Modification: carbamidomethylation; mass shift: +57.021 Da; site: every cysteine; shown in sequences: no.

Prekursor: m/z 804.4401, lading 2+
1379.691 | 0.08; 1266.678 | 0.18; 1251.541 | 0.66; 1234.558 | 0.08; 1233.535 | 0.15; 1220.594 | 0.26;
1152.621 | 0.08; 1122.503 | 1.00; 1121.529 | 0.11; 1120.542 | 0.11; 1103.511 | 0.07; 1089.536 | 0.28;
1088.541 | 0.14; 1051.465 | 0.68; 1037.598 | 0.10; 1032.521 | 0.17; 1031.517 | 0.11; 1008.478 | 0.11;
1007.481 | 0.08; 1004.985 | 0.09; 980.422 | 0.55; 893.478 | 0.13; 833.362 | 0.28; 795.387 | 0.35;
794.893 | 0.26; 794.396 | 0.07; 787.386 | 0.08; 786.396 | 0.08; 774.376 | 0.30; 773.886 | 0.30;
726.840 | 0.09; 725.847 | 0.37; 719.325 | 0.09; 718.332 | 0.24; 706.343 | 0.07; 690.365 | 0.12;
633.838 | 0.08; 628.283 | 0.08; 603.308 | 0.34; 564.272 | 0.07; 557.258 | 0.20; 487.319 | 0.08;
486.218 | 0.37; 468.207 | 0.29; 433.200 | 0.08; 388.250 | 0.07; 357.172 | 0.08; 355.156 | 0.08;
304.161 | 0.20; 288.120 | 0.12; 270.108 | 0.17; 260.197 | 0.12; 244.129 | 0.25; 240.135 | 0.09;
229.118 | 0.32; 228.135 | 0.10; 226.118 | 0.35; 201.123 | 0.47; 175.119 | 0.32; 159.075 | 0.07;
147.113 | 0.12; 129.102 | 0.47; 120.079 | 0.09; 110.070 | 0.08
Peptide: DIINDGKDHLVQIK [90%]
Modifications: none
Formula: C70H118N20O23
Calculated monoisotopic mass: 1606.8679 Da
Share of listed intensity explained: 21%
Backbone bonds with an ion: 10 of 13
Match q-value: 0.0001
Protein match: Laminin subunit alpha-3 (LAMA3, A0AAA9RWY8)
Protein positions: 2671-2684
Protein's organism: Bos taurus
Measured neutral mass: 1606.866 Da
Residues the ladder does not order: D1-I2, K7-H9
Fragment ions:
110.07 → imm. H
129.10 → y1-H2O
147.11 → y1
201.12 → a2
229.12 → b2
260.20 → y2
388.25 → y3
487.32 → y4
628.28 → b6
633.84 → y11²⁺
1008.48 → b9
1037.60 → y9
1121.53 → b10
1152.62 → y10
1220.59 → b11
1266.68 → y11

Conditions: The sample is from Bos taurus. Sample details: strain: Holstein; material: rumen epithelium. Protease used: trypsin. The mass spectrometer used was Q Exactive HF, with HCD as the fragmentation method.